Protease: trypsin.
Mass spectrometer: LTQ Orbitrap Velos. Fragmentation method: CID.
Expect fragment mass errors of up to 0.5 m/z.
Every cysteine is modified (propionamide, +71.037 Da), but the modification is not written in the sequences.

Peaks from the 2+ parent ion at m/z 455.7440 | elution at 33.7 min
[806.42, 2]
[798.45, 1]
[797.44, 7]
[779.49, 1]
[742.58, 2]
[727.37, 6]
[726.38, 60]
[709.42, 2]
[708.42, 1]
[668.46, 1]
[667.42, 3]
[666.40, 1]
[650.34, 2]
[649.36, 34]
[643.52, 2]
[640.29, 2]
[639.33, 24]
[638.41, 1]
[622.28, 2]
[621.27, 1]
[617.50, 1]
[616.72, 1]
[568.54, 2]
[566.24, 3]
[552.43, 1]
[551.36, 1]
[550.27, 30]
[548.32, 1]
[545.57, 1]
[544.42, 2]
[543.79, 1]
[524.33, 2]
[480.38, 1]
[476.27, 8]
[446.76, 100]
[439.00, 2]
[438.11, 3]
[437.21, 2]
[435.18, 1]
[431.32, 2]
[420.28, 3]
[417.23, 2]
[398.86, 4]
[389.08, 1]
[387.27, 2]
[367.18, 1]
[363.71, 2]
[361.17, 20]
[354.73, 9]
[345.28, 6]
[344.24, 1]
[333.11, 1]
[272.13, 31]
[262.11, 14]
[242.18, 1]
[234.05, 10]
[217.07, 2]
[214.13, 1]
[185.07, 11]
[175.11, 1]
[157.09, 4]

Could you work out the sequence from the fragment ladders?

The precursor at m/z 455.7440 with charge 2+ has a neutral mass of 909.473 Da.

y ions: C-terminus first, starting mass water plus a proton (19.018):
y 345.28: +326.26 = a gap consistent with Y + Y
y 476.27: +130.99 = M
y 639.33: +163.06 = Y
y 726.38: +87.05 = S
y 797.44: +71.06 = A
Remaining mass between the last y ion and MH+: 113.04 = L/I

b ions, from the N-terminus, starting at a proton (1.007):
b2 185.07: +184.06 = possibly A + L/I, or P + S (order not shown)
b3 272.13: +87.06 = S
b5 566.24: +294.11 = possibly F + F, or F + M(+15.99), or M + Y, or M(+15.99) + M(+15.99) (order not shown)
From the last b ion to the whole peptide (MH+ - H2O): 326.23 = a gap consistent with Y + Y

Sequence with mass gaps: LASYM[gap 326.26]. L = Leu or Ile.

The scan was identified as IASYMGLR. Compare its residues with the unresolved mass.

326.26: GLR, 326.207 by calculation
Calculated mass 909.474 Da; observed 909.473 Da.

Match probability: 99%
Peak assignments:
446.76: precursor-H2O(2+)
726.38: y6
272.13: b3
639.33: y5
185.07: b2
354.73: y6-H2O(2+)
476.27: y4
797.44: y7
345.28: y3
727.37: y6 M+1
566.24: b5
417.23: b4-H2O
709.42: y6-NH3
640.29: y5 M+1
798.45: y7 M+1